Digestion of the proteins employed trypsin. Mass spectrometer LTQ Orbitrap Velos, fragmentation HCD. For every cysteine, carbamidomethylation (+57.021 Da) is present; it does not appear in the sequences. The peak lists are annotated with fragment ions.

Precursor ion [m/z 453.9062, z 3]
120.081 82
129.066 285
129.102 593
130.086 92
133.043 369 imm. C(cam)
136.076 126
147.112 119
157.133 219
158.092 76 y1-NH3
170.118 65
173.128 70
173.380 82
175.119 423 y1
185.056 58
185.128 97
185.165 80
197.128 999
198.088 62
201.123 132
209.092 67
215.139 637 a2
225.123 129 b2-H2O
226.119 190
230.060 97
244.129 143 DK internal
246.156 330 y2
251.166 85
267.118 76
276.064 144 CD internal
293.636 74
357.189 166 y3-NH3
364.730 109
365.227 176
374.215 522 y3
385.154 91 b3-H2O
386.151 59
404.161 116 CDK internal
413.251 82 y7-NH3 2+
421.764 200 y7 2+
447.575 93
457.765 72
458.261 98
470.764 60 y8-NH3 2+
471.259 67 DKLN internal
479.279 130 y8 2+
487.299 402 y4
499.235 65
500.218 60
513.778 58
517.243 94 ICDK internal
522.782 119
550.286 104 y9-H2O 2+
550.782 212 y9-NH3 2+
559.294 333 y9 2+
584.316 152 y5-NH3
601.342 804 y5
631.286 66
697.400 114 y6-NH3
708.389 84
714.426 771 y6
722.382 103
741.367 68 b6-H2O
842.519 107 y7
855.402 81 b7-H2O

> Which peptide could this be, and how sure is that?
1. EICDKLNLQAR (very high)

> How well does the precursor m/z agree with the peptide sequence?
Calc. m/z 453.9065, error -0.6 ppm.

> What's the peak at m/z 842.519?
The peak at m/z 842.519 is assigned to y7, which represents the last 7 residues (KLNLQAR), charge 1+.